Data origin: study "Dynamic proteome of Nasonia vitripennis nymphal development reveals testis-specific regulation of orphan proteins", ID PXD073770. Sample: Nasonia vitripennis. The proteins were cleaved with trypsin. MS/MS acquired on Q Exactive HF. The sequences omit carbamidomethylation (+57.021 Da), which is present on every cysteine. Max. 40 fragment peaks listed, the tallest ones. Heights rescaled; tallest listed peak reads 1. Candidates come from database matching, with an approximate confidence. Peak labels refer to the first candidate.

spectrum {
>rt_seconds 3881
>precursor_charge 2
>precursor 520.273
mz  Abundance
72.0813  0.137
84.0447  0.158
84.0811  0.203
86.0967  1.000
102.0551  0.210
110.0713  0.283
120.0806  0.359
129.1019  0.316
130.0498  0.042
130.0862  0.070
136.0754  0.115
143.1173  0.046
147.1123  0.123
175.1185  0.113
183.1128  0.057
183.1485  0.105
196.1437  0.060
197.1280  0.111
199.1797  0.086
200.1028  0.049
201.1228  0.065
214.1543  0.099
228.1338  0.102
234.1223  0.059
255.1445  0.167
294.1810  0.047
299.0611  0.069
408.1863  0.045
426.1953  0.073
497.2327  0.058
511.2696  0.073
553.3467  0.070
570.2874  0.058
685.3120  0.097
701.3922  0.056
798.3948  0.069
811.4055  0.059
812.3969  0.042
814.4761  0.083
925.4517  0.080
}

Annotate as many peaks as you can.
255.1445 -> y2 +HV, 228.1338 -> y4(2+) +SL, 570.2874 -> y5 +D, 685.3120 -> y6 +D, 798.3948 -> y7 +L, 214.1543 -> a2, 511.2696 -> precursor-18(2+), 183.1128 -> int SL-18, 201.1228 -> int SL, 72.0813 -> V immonium, 84.0447 -> Q-17 immonium, 86.0967 -> L/I immonium, 110.0713 -> H immonium

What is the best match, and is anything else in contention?
  QLLDDSLHV	0.99

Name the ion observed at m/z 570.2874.
The annotation at m/z 570.2874 is y5, which stands for the last 5 residues (DSLHV), charge 1+.

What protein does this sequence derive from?
2-oxoglutarate dehydrogenase complex component E1 (A0A7M7QH31), residues 1080 to 1088; it is shared, with other genes numbering 6.